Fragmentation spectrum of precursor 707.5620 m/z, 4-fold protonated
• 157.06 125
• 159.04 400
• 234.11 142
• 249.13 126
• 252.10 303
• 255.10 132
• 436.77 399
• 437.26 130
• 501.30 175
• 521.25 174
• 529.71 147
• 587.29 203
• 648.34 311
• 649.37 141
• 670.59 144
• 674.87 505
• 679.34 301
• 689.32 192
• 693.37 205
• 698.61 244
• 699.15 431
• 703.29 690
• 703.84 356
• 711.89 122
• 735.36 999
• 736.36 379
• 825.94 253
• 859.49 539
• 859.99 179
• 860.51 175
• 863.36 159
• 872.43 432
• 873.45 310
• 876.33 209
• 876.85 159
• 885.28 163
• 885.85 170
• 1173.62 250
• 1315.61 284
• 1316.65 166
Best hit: GGHTEVDNC(cam)RYTYSEWHSFTQPR (good, 90%)
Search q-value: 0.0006; Neutral mass: 2826.219 Da; Stretches of unproven order: G1-H3, V6-E15, T20-R23
Interpreted peaks: y1-H2O = 157.06, imm(W) = 159.04, b3-H2O = 234.11, b3 = 252.10, y2-NH3 = 255.10, y7(2+) = 436.77, y4 = 501.30, y8(2+) = 529.71, y5 = 648.34, y5 13C = 649.37, b17(3+) = 698.61, prec-H2O(4+) = 703.29, y6 = 735.36, y6 13C = 736.36, y19(3+) = 825.94, y20(3+) = 859.49, y7 = 872.43, y7 13C = 873.45, b15-H2O(2+) = 876.33, b15(2+) = 885.85, y18(2+) = 1173.62

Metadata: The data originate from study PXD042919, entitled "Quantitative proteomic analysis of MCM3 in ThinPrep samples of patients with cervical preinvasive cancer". Biological source: Homo sapiens. Pilot clinical proteomics study testing whether proteins measured in residual ThinPrep cervical cytology samples (notably MCM3 and EVPL) can discriminate women with no lesion (NILM), ASC-US and low-grade lesion or worse (≥LSIL). These runs are the label-free DDA shotgun analyses of individual patient ThinPrep samples, measured in monthly batches on two Orbitrap instruments; targeted PRM was used for quantification. Sample details: material: cervical cytology cells (ThinPrep liquid-based sample); method: Orbitrap Fusion, DDA. Proteolysis was carried out with trypsin. Fragment m/z values are accurate only to about 0.5.